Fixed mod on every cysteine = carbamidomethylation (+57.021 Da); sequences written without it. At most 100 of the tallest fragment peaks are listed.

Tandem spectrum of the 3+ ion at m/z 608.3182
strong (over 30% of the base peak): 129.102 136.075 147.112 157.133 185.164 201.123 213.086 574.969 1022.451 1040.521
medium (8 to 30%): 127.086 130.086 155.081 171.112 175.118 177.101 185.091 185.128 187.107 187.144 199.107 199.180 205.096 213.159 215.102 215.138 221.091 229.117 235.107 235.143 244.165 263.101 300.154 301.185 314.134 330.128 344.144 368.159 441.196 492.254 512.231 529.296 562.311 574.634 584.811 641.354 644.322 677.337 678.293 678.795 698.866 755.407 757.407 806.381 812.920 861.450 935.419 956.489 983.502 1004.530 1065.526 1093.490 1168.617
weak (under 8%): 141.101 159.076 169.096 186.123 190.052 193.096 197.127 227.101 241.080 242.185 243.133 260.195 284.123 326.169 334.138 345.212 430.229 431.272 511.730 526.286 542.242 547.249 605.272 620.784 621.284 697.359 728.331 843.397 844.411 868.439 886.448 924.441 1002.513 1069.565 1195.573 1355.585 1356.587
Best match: TPDLDIKGPEIDVEGPK (very strong)
Modifications: none
Calculated mass: 1821.9360 Da
Precursor mass error: -1.8 ppm
Explained intensity: 41%
Protein: AHNAK nucleoprotein (AHNAK, A0A671VWS5)
Location: 5786-5802
Taxon: Sparus aurata
Ion assignments: y1-H2O (129.102); y10 (1040.521); y16^3+ M+1 (574.969); y1 (147.112); y16^3+ (574.634); y15^2+ (812.920); a2 (171.112); internal DLD (344.144); internal PDLD (441.196); b2 (199.107); y3 (301.185); y9 (983.502); y6 (644.322); y14^2+ (755.407); y1-NH3 (130.086); y11^2+ (584.811); y13^2+ (698.866); y11 (1168.617); y7 (757.407); y12^2+ (641.354); b3 (314.134); y16^2+ (861.450); y9^2+ (492.254); y2 (244.165); y5 (529.296); internal GPE (284.123); y4 (430.229); y8 (886.448); b13^2+ (697.359); y8-H2O (868.439); internal PDL (326.169); b5 (542.242)

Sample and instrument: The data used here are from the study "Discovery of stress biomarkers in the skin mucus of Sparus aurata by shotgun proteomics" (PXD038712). Sample organism: Sparus aurata. Experimental condition: material: skin mucus; treatment: repeated net-handling. Protease for the digest: trypsin. What were the spectra measured on? Q Exactive.